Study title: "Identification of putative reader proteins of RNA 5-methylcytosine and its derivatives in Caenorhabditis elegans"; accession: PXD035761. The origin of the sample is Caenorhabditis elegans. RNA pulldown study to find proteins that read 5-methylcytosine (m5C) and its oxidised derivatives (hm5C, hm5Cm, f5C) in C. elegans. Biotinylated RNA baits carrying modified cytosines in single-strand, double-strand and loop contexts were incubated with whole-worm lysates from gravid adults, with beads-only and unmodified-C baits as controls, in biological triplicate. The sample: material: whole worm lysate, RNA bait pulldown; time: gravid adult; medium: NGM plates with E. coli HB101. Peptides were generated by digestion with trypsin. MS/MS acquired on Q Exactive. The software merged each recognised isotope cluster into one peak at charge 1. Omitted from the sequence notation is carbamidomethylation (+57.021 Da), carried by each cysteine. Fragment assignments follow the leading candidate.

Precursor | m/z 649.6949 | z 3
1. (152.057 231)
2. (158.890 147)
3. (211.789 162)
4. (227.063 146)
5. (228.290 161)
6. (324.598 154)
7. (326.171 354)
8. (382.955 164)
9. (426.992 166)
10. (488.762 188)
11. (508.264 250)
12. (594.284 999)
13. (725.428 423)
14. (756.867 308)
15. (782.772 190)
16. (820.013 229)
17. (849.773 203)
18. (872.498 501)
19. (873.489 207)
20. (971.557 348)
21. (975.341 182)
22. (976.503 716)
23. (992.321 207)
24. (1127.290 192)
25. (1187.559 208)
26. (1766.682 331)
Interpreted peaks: {"976.50": "y(9)", "872.50": "b(7)", "725.43": "b(6)", "971.56": "b(8)", "488.76": "y(9) 2+"}
Top candidate: RQVVELFVPNTFDLAAK
Match confidence: weak, 60%
Alternatives: none